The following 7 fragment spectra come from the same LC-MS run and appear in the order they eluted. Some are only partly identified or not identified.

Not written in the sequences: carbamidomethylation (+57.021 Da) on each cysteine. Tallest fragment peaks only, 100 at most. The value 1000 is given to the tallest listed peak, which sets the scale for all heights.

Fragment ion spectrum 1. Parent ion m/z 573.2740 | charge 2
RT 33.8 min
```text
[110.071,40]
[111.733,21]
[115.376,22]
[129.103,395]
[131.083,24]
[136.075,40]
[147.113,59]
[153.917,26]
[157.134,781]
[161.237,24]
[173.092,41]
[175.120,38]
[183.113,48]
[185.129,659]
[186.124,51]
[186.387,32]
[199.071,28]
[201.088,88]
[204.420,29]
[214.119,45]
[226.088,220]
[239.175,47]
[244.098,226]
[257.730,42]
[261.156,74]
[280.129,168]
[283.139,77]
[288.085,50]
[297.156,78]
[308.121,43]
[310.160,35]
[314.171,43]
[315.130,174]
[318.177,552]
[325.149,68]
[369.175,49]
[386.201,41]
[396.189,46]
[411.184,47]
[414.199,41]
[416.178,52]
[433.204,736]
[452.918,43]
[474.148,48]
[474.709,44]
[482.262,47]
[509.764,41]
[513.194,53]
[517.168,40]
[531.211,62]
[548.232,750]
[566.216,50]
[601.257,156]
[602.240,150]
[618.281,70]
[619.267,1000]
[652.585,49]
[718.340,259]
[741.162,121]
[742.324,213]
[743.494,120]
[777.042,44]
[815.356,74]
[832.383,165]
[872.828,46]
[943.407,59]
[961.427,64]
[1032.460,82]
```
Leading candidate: LAENVAN[+0.9840]DGNK
Confidence: almost certain
Residues whose order the peaks leave open: none
Peak assignments:
147.113 → y1
261.156 → y2
318.177 → y3
433.204 → y4
548.232 → y5
619.267 → y6
718.340 → y7
832.383 → y8
961.427 → y9
1032.460 → y10
185.129 → b2
314.171 → b3
129.103 → y1-H2O
416.178 → y4-NH3
531.211 → y5-NH3
601.257 → y6-H2O
602.240 → y6-NH3
815.356 → y8-NH3
943.407 → y9-H2O
411.184 → b4-NH3
157.134 → a2
173.092 → AE-CO internal
186.124 → NV-CO internal
201.088 → AE internal
214.119 → NV internal
288.085 → N[+0.9840]DG internal
315.130 → AEN internal
414.199 → AENV internal

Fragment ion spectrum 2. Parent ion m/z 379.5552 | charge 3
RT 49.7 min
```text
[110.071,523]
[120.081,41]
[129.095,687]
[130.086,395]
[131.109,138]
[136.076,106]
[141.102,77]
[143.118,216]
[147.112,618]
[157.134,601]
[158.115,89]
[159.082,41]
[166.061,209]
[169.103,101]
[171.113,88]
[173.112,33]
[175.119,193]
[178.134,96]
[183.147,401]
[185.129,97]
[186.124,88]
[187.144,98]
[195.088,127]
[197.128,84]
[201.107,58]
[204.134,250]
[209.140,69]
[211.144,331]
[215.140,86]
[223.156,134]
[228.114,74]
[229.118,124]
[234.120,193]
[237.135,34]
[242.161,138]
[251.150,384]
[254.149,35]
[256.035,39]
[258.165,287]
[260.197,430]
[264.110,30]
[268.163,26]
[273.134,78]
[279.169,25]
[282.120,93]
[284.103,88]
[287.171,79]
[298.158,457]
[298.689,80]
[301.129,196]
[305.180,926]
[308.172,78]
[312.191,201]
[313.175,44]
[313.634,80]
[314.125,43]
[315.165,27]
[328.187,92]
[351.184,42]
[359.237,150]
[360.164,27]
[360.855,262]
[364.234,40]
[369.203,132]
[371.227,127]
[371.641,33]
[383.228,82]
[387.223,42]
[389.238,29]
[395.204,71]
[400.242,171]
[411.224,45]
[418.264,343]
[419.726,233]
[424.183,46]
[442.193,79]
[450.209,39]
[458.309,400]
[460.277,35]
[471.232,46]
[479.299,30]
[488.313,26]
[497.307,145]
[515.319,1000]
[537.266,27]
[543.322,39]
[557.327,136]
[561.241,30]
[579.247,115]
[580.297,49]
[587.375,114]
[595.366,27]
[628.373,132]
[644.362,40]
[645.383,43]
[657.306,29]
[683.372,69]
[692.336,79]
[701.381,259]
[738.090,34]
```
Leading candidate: AILHGSPAEIK selected as M+1
Confidence: almost certain
Residues whose order the peaks leave open: A1-I2
Peak assignments:
147.112 → y1
260.197 → y2
389.238 → y3
460.277 → y4
557.327 → y5
279.169 → y5++
644.362 → y6
701.381 → y7
419.726 → y8++
185.129 → b2
130.086 → y1-NH3
371.227 → y3-H2O
683.372 → y7-H2O
157.134 → a2
264.110 → HGS-H2O internal
282.120 → HGS internal
308.172 → LHG internal
364.234 → ILH internal
395.204 → LHGS internal
411.224 → PAEI internal
110.071 → imm(H)

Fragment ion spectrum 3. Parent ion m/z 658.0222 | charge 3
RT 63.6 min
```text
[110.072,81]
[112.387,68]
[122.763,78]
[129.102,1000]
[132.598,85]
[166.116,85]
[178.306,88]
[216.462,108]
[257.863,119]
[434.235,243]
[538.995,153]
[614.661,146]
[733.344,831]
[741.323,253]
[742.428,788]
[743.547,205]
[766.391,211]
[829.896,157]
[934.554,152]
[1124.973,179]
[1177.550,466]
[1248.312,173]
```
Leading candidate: KLPTLQLGDGSKPSDTSAR selected as M+1
Confidence: about even
Peak assignments:
434.235 → y4
733.344 → y7
1177.550 → y12
766.391 → y15++

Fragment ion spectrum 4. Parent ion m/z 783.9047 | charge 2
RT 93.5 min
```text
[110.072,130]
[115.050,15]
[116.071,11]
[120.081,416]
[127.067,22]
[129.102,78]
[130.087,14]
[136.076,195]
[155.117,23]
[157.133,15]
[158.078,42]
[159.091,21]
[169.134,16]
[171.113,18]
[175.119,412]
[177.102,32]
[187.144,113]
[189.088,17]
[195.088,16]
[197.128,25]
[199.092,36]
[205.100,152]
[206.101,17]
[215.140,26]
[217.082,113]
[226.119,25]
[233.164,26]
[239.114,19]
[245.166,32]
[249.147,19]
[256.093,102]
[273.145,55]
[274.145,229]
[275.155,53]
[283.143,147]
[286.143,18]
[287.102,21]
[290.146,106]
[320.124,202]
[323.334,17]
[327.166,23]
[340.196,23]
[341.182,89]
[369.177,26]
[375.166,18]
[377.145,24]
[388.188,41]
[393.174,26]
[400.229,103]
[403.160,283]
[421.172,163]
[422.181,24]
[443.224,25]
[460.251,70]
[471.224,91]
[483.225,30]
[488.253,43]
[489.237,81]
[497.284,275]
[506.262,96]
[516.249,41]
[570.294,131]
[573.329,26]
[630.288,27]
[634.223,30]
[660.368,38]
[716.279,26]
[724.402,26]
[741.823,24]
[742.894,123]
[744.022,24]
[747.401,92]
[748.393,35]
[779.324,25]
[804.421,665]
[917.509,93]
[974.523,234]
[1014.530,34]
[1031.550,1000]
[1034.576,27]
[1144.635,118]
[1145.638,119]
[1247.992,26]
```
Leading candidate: FGDTIGGIGSSIAVDR selected as M+2
Confidence: almost certain
Residues whose order the peaks leave open: F1-G2, A13-V14
Peak assignments:
175.119 → y1
290.146 → y2
460.251 → y4
573.329 → y5
660.368 → y6
747.401 → y7
804.421 → y8
917.509 → y9
974.523 → y10
1031.550 → y11
1144.635 → y12
205.100 → b2
320.124 → b3
421.172 → b4
443.224 → y4-NH3
1014.530 → y11-NH3
403.160 → b4-H2O
516.249 → b5-H2O
630.288 → b7-H2O
177.102 → a2
393.174 → a4
115.050 → GG internal
171.113 → IG internal
187.144 → TI-CO internal
189.088 → DT-CO internal
197.128 → TI-H2O internal
215.140 → TI internal
217.082 → DT internal
120.081 → imm(F)
1145.638 → y12 M+1

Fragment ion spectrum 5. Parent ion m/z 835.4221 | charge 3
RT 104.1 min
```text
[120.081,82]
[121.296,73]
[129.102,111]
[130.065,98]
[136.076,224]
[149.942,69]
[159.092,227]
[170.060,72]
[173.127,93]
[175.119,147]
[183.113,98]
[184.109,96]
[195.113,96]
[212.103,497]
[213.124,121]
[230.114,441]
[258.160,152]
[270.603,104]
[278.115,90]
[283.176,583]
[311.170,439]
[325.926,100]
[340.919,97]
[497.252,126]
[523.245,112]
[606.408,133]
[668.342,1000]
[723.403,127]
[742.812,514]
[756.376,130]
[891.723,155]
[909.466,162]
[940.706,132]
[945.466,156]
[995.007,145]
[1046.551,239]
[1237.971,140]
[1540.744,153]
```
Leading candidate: AGTVWVNTYNTLHHQLPFGGYK selected as M+1
Confidence: highly likely
Residues whose order the peaks leave open: A1-T3, V4-W5, N7-Y9, N10-H13, Q15-L16, P17-K22
Peak assignments:
668.342 → y6
909.466 → y8
1046.551 → y9
756.376 → y13++
945.466 → y16++
995.007 → y17++
230.114 → b3
129.102 → y1-H2O
212.103 → b3-H2O
311.170 → b4-H2O
497.252 → b5-H2O
278.115 → YN internal
120.081 → imm(F)
136.076 → imm(Y)
159.092 → imm(W)

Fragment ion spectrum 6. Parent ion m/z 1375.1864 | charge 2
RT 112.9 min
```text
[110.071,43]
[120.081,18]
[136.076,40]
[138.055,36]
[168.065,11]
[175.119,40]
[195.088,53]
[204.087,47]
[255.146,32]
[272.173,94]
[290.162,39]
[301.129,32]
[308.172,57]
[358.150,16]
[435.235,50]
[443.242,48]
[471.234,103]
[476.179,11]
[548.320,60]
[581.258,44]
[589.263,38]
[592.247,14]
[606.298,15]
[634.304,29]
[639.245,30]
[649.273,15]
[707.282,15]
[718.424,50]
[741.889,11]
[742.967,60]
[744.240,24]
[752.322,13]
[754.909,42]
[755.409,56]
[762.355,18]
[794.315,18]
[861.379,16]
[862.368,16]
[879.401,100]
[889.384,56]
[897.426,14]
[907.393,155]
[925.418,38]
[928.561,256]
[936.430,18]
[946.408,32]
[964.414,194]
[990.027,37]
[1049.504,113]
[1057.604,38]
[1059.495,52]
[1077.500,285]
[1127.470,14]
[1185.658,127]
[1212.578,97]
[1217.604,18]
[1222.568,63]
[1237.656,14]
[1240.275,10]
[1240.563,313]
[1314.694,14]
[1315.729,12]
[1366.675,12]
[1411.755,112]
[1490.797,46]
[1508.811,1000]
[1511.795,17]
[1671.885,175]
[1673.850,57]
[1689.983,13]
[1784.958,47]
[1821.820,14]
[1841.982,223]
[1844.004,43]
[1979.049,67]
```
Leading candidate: LSDGSFYHGLYPPEGAEPLGILYPR selected as M+1
Confidence: almost certain
Residues whose order the peaks leave open: L1-Y7, G15-A16, P18-L19, G20-I21
Peak assignments:
175.119 → y1
272.173 → y2
435.235 → y3
548.320 → y4
718.424 → y6
928.561 → y8
1057.604 → y9
1185.658 → y11
1314.694 → y12
1411.755 → y13
1508.811 → y14
754.909 → y14++
1671.885 → y15
1784.958 → y16
1841.982 → y17
1979.049 → y18
990.027 → y18++
907.393 → b8
964.414 → b9
1077.500 → b10
1240.563 → b11
255.146 → y2-NH3
1490.797 → y14-H2O
589.263 → b6-H2O
752.322 → b7-H2O
889.384 → b8-H2O
946.408 → b9-H2O
1059.495 → b10-H2O
879.401 → a8
1049.504 → a10
195.088 → HG internal
301.129 → YH internal
308.172 → HGL internal
358.150 → YHG internal
471.234 → YHGL internal
581.258 → PPEGAE internal
110.071 → imm(H)
120.081 → imm(F)
136.076 → imm(Y)
755.409 → y14++ M+1

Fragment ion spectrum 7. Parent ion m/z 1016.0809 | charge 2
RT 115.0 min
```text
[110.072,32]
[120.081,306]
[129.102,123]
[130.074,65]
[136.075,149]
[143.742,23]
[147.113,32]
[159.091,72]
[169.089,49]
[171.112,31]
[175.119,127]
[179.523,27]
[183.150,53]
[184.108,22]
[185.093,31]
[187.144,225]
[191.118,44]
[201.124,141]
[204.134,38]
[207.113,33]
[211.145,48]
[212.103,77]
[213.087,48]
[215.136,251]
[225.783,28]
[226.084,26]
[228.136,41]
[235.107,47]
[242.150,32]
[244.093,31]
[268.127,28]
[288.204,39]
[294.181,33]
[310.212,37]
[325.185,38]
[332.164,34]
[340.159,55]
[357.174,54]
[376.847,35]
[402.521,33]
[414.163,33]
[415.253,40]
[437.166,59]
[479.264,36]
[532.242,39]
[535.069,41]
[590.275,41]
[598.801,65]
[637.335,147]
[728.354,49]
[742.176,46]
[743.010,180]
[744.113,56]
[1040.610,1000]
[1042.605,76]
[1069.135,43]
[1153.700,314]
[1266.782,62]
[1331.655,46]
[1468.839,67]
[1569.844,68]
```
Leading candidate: TLLSFSDILPTGLEVGVLR selected as M+1
Confidence: highly likely
Residues whose order the peaks leave open: T1-L2, L3-S4, S6-D7, P10-V17
Peak assignments:
175.119 → y1
288.204 → y2
1040.610 → y10
1153.700 → y11
1266.782 → y12
1468.839 → y14
215.136 → b2
415.253 → b4
310.212 → b3-H2O
187.144 → a2
171.112 → GL internal
183.150 → LP-CO internal
201.124 → LS internal
207.113 → SF-CO internal
211.145 → LP internal
235.107 → SF internal
437.166 → SFSD internal
120.081 → imm(F)

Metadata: The material is from Cercospora armoraciae. The sample: material: hyphal exudate droplets; medium: potato dextrose agar; time: 20 days growth. Peptides were generated by digestion with trypsin. Run on Orbitrap Fusion Lumos.